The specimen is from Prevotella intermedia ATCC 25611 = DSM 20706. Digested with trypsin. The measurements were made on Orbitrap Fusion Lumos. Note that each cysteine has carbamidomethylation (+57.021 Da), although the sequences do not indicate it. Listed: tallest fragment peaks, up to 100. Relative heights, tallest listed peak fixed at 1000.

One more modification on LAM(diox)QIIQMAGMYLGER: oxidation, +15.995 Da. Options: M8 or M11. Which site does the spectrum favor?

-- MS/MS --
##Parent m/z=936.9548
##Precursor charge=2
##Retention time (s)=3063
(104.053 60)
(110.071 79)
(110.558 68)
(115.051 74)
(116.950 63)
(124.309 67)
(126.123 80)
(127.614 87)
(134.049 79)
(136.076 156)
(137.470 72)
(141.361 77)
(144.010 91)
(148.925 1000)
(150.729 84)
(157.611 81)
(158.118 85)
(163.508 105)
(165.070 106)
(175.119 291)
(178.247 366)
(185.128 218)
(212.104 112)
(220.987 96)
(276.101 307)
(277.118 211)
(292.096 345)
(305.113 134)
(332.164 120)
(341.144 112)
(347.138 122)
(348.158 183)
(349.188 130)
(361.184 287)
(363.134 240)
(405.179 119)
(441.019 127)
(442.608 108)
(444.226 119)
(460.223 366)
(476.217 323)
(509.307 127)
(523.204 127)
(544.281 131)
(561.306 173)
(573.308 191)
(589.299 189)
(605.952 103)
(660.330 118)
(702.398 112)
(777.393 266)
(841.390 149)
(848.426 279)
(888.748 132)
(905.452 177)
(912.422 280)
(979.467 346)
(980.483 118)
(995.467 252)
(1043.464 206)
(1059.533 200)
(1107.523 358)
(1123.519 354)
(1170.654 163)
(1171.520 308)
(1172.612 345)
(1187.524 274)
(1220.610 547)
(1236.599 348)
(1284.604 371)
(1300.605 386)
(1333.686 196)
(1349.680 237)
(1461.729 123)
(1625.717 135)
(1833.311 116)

Position of the modification: M11. Written out: LAM(diox)QIIQMAGM(ox)YLGER. Looking at y7 at 841.390 and y8 at 912.422, the match is with M11, not with M8.

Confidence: 90%
Peak assignments: y1 = 175.119, y3 = 361.184, y7 = 841.390, y8 = 912.422, y9 = 1043.464, y10 = 1171.520, y11 = 1284.604, b2 = 185.128, b3 = 348.158, b4 = 476.217, b5 = 589.299, y7-CH4SO = 777.393, y8-CH4SO = 848.426, y9-CH4SO = 979.467, y10-CH4SO = 1107.523, y11-CH4SO = 1220.610, y12-CH4SO = 1333.686, a5 = 561.306, int(AGM(ox)) = 276.101, int(AM(diox)Q) = 363.134, int(M(diox)QI) = 405.179, int(IQMA) = 444.226, imm M = 104.053, imm Y = 136.076